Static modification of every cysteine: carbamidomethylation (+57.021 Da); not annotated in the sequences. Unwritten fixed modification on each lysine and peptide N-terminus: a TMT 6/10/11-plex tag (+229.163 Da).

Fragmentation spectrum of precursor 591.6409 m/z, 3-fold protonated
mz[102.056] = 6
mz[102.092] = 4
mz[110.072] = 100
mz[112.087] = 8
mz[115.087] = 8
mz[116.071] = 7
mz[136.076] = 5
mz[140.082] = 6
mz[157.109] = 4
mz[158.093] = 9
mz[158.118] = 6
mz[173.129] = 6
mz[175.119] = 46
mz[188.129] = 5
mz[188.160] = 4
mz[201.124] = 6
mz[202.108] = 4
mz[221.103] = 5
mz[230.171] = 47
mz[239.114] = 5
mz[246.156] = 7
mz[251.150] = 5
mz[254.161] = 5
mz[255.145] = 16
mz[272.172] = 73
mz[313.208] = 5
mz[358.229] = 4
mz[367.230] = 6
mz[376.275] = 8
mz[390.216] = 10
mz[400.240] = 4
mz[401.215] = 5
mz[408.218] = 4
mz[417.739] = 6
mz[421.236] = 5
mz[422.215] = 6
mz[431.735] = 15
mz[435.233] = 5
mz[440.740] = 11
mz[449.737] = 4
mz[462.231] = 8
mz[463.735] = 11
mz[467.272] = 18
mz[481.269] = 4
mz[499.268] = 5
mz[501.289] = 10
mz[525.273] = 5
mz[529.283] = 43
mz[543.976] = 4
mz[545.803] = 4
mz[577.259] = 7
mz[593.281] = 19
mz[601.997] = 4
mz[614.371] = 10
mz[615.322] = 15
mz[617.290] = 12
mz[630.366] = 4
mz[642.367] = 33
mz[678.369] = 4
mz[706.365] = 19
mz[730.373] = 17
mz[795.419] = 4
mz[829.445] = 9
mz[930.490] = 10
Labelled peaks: {"y1 +R": 175.119, "y2 +P": 272.172, "y3 +E": 401.215, "y5 +SE": 617.290, "y6 +L": 730.373, "y7 +V": 829.445, "y8 +T": 930.490, "b3 +M(+15.99)SE": 593.281, "b4 +I": 706.365, "b5^2 +H": 422.215, "y1-18": 157.109, "y1-17": 158.093, "y2-18": 254.161, "y2-17": 255.145, "y9-18^2": 525.273, "b2-64": 400.240, "b3-64": 529.283, "b4-64": 642.367, "b6-18^2": 463.735, "a4": 678.369, "int(TV-28)": 173.129, "int(TV)": 201.124, "int(HT-18)": 221.103, "int(HT)": 239.114, "int(IH)": 251.150, "imm E": 102.056, "imm H": 110.072, "imm R-17": 112.087, "cleaved tag": 230.171}
Interpretation: M(+15.99)SEIHTVLSEEPR
Est. probability: 99%
Theoretical neutral mass: 1771.8977 Da
Error: +1.8 ppm
Matched intensity: 70%
Bond coverage: 9 of 12
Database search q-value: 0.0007
Order not shown by the fragments: M1-E3, S9-E10

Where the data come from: organism=Mus musculus. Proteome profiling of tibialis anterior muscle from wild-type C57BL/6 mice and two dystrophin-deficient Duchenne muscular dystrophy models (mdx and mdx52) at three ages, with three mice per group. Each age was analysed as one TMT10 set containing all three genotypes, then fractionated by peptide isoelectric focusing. The sample: strain: C57BL/6 background; material: tibialis anterior muscle; health: mixed: healthy and Duchenne muscular dystrophy models; time: 16 weeks of age; multiplexed genotypes: wild type, mdx, mdx52 (3 mice each); fraction: IEF fraction 63. The digest was prepared with trypsin. Mass spectrometer: Q Exactive. Fragmentation method: HCD.